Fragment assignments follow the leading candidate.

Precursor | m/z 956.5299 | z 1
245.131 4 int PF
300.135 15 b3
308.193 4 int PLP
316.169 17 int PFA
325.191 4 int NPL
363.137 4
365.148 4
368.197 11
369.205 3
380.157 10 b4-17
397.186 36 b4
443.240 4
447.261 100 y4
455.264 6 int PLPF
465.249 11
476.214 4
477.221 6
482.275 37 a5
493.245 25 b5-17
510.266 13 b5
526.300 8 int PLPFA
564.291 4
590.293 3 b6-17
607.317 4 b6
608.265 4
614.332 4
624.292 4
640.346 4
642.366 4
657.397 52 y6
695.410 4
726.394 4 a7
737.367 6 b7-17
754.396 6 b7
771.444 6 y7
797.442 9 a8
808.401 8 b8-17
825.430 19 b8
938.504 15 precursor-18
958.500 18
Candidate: GQNPLPFAL - 99%
Modifications: none
Mass error: +10.4 ppm
Matched intensity: 82%
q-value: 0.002
Organism: Homo sapiens
Measured neutral mass: 955.523 Da
Residues the ladder does not order: G1-Q2

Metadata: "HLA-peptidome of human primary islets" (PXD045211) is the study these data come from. The sample originates from Homo sapiens. The study asks how interferon-alpha changes the HLA class I peptide repertoire presented by pancreatic beta cells, relevant to type 1 diabetes. This dataset holds the validation arm: HLA-I-bound peptides eluted from untreated primary human islet preparations from two non-diabetic donors, each injected twice. Recorded for this sample: material: pancreatic islets; clinical group: non-diabetic donor; treatment: none (untreated); extract: HLA class I-bound peptides (W6/32 immunoprecipitation). The experiment did not involve protease digestion of the sample. Data were collected on timsTOF SCP.